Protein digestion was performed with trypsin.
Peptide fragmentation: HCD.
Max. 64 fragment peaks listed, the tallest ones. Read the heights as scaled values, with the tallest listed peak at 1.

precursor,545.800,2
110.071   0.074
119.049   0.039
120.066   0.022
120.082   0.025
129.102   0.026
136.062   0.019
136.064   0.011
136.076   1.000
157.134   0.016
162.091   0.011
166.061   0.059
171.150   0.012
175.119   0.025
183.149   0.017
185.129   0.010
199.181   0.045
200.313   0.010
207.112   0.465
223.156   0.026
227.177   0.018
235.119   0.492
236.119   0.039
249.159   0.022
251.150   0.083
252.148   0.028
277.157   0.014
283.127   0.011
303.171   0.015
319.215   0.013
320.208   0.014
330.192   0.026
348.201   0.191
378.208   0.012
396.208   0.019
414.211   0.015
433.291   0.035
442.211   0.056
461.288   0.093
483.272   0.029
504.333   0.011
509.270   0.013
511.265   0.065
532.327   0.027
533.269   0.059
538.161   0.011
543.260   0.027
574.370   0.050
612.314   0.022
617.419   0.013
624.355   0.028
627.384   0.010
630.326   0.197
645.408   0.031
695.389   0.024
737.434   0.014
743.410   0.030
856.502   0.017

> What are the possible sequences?
1. YALLPHLYT: 0.99

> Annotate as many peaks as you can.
{"110.071": "imm. H", "120.066": "y1", "136.076": "imm. Y", "157.134": "int. AL-CO", "185.129": "int. AL", "199.181": "int. LL-CO", "207.112": "a2", "223.156": "int. HL-CO", "227.177": "int. LL", "235.119": "int. PH", "249.159": "int. LY-CO", "251.150": "int. HL", "277.157": "int. LY", "283.127": "y2", "348.201": "b6(2+)", "378.208": "y3-H2O", "396.208": "y3", "414.211": "int. HLY", "461.288": "int. LLPH", "511.265": "int. PHLY", "533.269": "y4", "612.314": "y5-H2O", "630.326": "y5", "695.389": "b6", "743.410": "y6", "856.502": "y7"}

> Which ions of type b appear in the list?
b6.

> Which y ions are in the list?
y1, y2, y3, y4, y5, y6 and y7.

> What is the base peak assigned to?
The signal at m/z 136.076 corresponds to imm. Y, namely the immonium ion of tyrosine.